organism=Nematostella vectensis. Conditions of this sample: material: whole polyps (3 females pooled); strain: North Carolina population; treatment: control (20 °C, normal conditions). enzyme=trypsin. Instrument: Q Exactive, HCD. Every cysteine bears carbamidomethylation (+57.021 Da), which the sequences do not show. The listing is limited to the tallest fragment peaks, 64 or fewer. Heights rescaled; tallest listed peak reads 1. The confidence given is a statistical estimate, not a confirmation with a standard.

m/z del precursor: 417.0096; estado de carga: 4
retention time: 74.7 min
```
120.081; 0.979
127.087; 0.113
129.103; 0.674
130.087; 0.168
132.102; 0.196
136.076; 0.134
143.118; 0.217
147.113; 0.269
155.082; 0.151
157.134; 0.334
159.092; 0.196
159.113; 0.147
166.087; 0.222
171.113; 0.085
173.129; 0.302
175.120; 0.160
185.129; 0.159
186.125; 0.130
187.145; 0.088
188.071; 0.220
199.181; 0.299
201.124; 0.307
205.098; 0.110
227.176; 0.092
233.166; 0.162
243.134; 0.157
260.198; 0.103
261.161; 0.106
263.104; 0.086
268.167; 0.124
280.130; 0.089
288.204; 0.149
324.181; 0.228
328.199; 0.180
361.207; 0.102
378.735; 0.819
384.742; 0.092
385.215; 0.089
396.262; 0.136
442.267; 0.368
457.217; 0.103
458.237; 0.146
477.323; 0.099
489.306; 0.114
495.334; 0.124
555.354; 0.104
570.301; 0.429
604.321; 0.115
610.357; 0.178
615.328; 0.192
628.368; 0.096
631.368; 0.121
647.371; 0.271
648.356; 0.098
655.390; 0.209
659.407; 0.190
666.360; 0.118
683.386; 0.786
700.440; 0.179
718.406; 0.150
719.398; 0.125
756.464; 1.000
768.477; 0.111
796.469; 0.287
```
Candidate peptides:
1. LLRDQGIIPGIKVDK 99%
Molecular formula: C75H133N21O21
Theoretical neutral mass: 1663.9985 Da
Precursor mass error: +6.5 ppm
Explained intensity: 42%
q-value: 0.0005
From protein: Fructose-bisphosphate aldolase (NEMVEDRAFT_v1g244812, A7SF13)
Protein positions: 94-108
Order not fixed by the main ion series: R3-G6, G10-I11, V13-D14
Explained peaks:
```
120.081; 0.979 (n/a)
127.087; 0.113 (n/a)
129.103; 0.674 (y1-18)
130.087; 0.168 (y1-17)
132.102; 0.196 (n/a)
136.076; 0.134 (n/a)
143.118; 0.217 (n/a)
147.113; 0.269 (y1)
155.082; 0.151 (n/a)
157.134; 0.334 (n/a)
159.092; 0.196 (n/a)
159.113; 0.147 (n/a)
166.087; 0.222 (n/a)
171.113; 0.085 (n/a)
173.129; 0.302 (n/a)
175.120; 0.160 (n/a)
185.129; 0.159 (n/a)
186.125; 0.130 (n/a)
187.145; 0.088 (n/a)
188.071; 0.220 (n/a)
199.181; 0.299 (a2)
201.124; 0.307 (n/a)
205.098; 0.110 (n/a)
227.176; 0.092 (b2)
233.166; 0.162 (n/a)
243.134; 0.157 (n/a)
260.198; 0.103 (n/a)
261.161; 0.106 (n/a)
263.104; 0.086 (n/a)
268.167; 0.124 (IPG internal)
280.130; 0.089 (n/a)
288.204; 0.149 (n/a)
324.181; 0.228 (n/a)
328.199; 0.180 (n/a)
361.207; 0.102 (y3)
378.735; 0.819 (y7^2)
384.742; 0.092 (n/a)
385.215; 0.089 (n/a)
396.262; 0.136 (PGIK internal)
442.267; 0.368 (n/a)
457.217; 0.103 (RDQG internal)
458.237; 0.146 (n/a)
477.323; 0.099 (n/a)
489.306; 0.114 (y4)
495.334; 0.124 (PGIKV internal)
555.354; 0.104 (n/a)
570.301; 0.429 (n/a)
604.321; 0.115 (n/a)
610.357; 0.178 (PGIKVD internal)
615.328; 0.192 (n/a)
628.368; 0.096 (n/a)
631.368; 0.121 (n/a)
647.371; 0.271 (n/a)
648.356; 0.098 (n/a)
655.390; 0.209 (a6)
659.407; 0.190 (y6)
666.360; 0.118 (b6-17)
683.386; 0.786 (b6)
700.440; 0.179 (n/a)
718.406; 0.150 (n/a)
719.398; 0.125 (n/a)
756.464; 1.000 (y7)
768.477; 0.111 (a7)
796.469; 0.287 (b7)
```